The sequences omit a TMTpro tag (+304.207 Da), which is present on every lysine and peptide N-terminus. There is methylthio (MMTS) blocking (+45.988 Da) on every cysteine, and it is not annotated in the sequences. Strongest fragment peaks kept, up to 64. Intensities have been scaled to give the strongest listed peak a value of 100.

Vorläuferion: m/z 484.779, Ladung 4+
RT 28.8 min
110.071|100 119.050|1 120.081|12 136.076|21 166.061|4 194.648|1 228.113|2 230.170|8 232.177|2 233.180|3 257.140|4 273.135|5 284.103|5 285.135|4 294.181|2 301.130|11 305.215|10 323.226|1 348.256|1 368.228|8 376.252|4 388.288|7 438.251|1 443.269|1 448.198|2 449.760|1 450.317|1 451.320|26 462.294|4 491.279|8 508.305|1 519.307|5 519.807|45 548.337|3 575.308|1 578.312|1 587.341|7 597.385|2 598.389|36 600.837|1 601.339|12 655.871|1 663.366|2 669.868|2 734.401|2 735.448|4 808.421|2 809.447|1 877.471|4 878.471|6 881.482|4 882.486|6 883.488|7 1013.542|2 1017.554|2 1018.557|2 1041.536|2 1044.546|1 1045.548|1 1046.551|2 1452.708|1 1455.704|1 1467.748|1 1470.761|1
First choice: ADKDYHFK - confident, 99%
PTMs: only the fixed ones
Monoisotopic mass: 1935.1036 Da
Explained intensity: 76%
Cleavages seen: 7 of 7
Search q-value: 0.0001
Observed mass: 1935.087 Da
Order not shown by the fragments: none
Annotated peaks: 110.071 [immonium H], 120.081 [immonium F], 136.076 [immonium Y], 257.140 [internal HF-CO], 273.135 [internal YH-CO], 285.135 [internal HF], 301.130 [internal YH], 305.215 [cleaved tag], 348.256 [a1], 368.228 [y3++], 376.252 [b1], 448.198 [internal YHF], 449.760 [y4++], 451.320 [y1], 462.294 [b3++], 491.279 [b2], 519.807 [b4++], 548.337 [internal DK], 598.389 [y2], 601.339 [b5++], 663.366 [internal DKD], 669.868 [b6++], 734.401 [b7-H2O++], 735.448 [y3], 881.482 [y4-NH3], 1013.542 [y5]

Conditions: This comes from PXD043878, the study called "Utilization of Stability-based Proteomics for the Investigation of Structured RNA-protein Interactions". Source organism: Homo sapiens. Conditions of this sample: strain: LNCaP; material: nuclear lysate. The proteins were cleaved with trypsin. Tandem mass spectra were obtained on Orbitrap Exploris 480 by means of HCD fragmentation.